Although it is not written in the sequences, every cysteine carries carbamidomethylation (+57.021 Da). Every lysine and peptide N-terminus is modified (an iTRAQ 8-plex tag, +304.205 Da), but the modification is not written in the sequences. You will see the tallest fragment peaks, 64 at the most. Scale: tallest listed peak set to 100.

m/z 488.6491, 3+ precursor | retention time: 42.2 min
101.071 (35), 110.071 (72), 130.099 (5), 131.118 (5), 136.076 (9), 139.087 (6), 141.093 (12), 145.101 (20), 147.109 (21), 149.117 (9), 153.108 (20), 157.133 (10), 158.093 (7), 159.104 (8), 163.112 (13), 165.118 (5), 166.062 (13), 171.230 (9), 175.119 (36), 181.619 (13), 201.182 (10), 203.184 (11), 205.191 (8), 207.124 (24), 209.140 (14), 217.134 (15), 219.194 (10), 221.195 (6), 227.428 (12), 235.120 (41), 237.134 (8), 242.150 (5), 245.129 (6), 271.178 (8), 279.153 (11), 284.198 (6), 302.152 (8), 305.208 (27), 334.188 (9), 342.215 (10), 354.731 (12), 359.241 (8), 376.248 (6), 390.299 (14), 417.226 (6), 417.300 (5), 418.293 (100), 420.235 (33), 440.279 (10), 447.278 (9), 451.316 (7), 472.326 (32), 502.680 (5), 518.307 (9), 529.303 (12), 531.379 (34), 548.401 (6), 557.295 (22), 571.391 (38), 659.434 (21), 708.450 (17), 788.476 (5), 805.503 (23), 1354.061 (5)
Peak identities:
y1: 175.119
y3: 359.241
y4: 472.326
y5: 571.391
y6: 708.450
y6(2+): 354.731
y7: 805.503
b1: 418.293
b2: 531.379
b3: 659.434
b5(2+): 447.278
y1-NH3: 158.093
y2-NH3: 271.178
y3-NH3: 342.215
y7-NH3: 788.476
a1: 390.299
int PH-CO: 207.124
int HV-CO: 209.140
int PH: 235.120
int HV: 237.134
int LQ: 242.150
int VIA: 284.198
int PHV: 334.188
int PHVIA: 518.307
Imm-Q: 101.071
Imm-H: 110.071
Best match: ILQPHVIAIR
Posterior probability: 99%
Modified residues: only the fixed ones
Formula: C61[13C]7H118N19[15N]O15
Theoretical neutral mass: 1462.9291 Da
Precursor error: -2.5 ppm
Share of listed intensity explained: 59%
Cleavages seen: 8 of 9
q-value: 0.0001
Measured neutral mass: 1462.925 Da
Order taken from the database: A8-I9

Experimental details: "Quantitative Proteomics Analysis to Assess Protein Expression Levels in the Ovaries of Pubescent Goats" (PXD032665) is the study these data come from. Source organism: Capra hircus. Conditions of this sample: strain: Anhui white goat; material: ovary; itraq mix: prepubertal and pubertal ovaries. Proteins were digested with trypsin. Source instrument: Q Exactive HF.